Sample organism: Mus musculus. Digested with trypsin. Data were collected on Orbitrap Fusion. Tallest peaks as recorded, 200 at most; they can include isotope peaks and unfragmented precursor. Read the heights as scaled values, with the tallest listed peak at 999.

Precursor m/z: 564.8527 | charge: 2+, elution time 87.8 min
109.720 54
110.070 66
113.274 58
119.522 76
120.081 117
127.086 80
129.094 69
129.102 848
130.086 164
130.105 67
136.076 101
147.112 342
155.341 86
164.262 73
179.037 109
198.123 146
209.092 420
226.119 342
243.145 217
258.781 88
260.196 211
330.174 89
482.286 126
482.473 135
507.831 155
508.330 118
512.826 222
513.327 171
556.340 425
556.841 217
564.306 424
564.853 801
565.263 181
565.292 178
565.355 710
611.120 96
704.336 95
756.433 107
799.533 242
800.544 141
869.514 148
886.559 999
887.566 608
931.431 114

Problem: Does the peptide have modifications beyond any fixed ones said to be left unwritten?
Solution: Modifications to report: none.

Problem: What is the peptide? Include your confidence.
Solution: NKSEILALLK
Probability: 0.99

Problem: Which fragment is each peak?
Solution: 129.102 [y1-H2O], 130.086 [y1-NH3], 130.105 [y1-H2O iso1], 147.112 [y1], 226.119 [b2-NH3], 243.145 [b2], 260.196 [y2], 330.174 [b3], 507.831 [y9(2+)], 508.330 [y9(2+) iso1], 556.340 [prec-NH3(2+)], 556.841 [prec-NH3(2+) iso1], 564.853 [prec(2+)], 565.355 [prec(2+) iso1], 756.433 [b7], 799.533 [y7], 869.514 [b8], 886.559 [y8], 887.566 [y8 iso1]

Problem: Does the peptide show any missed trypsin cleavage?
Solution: 1 missed: after K2.

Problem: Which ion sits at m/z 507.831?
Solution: Peak at m/z 507.831, assigned y9(2+): the last 9 residues (KSEILALLK), charge 2+.

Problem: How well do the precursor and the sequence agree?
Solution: Theory gives m/z 564.8530; the error is then -0.5 ppm.

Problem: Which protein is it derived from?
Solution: Gag-Pol polyprotein (gag-pro-pol, G4V4Z1), residues 1270 to 1279 (not unique: other genes encoding it, 8).